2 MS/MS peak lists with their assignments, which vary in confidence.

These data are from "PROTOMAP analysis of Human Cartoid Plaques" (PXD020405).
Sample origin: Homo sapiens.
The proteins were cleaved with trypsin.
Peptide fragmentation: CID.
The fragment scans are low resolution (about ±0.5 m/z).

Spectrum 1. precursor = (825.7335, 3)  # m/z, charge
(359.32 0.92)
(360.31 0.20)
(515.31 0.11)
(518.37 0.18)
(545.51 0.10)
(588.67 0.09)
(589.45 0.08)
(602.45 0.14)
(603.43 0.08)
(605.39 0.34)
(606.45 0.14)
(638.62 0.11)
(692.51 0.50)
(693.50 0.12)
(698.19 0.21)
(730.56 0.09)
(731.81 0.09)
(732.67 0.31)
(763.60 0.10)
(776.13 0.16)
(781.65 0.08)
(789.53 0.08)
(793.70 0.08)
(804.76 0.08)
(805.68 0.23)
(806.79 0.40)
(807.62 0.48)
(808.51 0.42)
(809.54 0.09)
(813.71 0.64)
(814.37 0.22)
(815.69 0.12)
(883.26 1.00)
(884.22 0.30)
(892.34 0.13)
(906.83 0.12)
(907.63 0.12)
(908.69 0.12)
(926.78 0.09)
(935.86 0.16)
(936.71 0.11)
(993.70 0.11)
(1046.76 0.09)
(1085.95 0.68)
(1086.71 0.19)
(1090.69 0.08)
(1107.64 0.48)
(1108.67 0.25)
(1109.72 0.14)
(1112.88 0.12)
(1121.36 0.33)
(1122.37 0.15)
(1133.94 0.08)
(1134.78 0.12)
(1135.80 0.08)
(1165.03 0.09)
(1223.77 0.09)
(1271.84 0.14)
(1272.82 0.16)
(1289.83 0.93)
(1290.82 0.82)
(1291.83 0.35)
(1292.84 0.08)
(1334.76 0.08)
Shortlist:
1. M(+15.99)SGDLSSN(+0.98)VTVSVTSSTISSNVASK, low, 45%
2. other, low, 55%
Matched peaks: y5 at 518.37 | y6 at 605.39 | y6 isotope at 606.45 | y7 at 692.51 | y7 isotope at 693.50 | y8 at 805.68 | y9 at 906.83 | y10 at 993.70 | b22++ at 1085.95 | b11-H2O at 1090.69 | y23++ at 1121.36 | y24++ or b24++ at 1165.03

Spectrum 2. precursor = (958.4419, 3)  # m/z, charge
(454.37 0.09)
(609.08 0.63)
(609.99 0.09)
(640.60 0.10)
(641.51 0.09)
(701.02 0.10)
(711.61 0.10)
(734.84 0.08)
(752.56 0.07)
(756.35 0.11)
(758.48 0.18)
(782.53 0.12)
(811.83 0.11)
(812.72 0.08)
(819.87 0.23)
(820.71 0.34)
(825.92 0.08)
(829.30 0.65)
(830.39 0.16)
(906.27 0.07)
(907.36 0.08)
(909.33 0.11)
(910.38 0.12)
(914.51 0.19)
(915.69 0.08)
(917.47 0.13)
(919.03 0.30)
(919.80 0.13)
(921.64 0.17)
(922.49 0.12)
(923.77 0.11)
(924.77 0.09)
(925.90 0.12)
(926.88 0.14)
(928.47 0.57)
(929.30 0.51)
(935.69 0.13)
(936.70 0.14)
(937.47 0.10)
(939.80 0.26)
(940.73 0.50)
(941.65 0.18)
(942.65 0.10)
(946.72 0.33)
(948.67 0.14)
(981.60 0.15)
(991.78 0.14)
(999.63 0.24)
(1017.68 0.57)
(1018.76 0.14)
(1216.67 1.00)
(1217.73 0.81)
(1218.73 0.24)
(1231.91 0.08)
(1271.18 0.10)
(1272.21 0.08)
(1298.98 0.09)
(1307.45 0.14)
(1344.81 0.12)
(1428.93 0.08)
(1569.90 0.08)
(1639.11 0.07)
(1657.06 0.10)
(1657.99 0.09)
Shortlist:
1. EGTGKTDDAAAPALETQPQGDEEDIASR selected as M+1, fairly high, 85%
2. other, very low, 15%
Intensity explained: 45%
Matched peaks: y11++ at 609.08 | b16-H2O++ at 756.35 | b17++ at 829.30 | y17++ at 928.47 | b10 at 946.72 | y9 at 991.78 | y19++ or b11-H2O at 999.63 | b11 at 1017.68 | b11 isotope at 1018.76 | y11 at 1216.67 | y11 isotope at 1217.73 | b14 at 1298.98 | y12 at 1344.81 | y13-NH3 at 1428.93 | b17-H2O at 1639.11 | b17 at 1657.06 | b17 isotope at 1657.99